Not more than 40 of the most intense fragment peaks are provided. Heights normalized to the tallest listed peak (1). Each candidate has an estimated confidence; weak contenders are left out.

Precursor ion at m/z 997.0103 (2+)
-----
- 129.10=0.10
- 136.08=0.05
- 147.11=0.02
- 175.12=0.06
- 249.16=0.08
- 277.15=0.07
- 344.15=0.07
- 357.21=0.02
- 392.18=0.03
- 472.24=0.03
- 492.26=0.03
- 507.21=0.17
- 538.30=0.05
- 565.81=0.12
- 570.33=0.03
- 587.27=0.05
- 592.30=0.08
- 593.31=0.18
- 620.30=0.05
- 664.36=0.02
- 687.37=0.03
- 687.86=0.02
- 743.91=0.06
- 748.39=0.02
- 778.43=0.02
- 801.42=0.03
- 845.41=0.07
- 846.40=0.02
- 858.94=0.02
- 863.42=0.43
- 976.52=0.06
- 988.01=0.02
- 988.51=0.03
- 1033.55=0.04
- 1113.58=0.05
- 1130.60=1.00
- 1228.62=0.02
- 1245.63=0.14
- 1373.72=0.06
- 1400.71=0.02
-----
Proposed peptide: YIDDLKDPGPTGKPYSAR
Posterior probability: 0.99
Mods: none
Theoretical neutral mass: 1991.9953 Da
Precursor error: +5.4 ppm
Explained intensity: 90%
Backbone bonds with an ion: 11 of 17
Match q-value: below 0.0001
Observed mass: 1992.006 Da
Peak labels: 136.08 is Imm-Y, 175.12 is y1, 249.16 is a2, 277.15 is b2, 344.15 is internal-IDD, 357.21 is internal-DLK, 392.18 is b3, 472.24 is internal-DDLK, 507.21 is b4, 565.81 is y11²⁺, 592.30 is a5, 593.31 is y5, 620.30 is b5, 687.37 is y13²⁺, 743.91 is y14²⁺, 748.39 is b6, 778.43 is y7, 801.42 is y15²⁺, 845.41 is b7-H2O, 846.40 is b7-NH3, 858.94 is y16²⁺, 863.42 is b7, 976.52 is y9, 988.01 is parent-H2O²⁺, 988.51 is parent-NH3²⁺, 1033.55 is y10, 1113.58 is y11-NH3, 1130.60 is y11, 1245.63 is y12, 1373.72 is y13, 1400.71 is b13

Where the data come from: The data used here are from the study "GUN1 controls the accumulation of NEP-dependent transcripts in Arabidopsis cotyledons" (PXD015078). The sample under study is from Arabidopsis thaliana. Experimental condition: strain: Col-0; genotype: wild type; material: seedlings (cotyledons); treatment: none (no lincomycin); time: 6 days after sowing; extract: soluble protein fraction. The peptides result from digestion with trypsin. These spectra were measured on Q Exactive.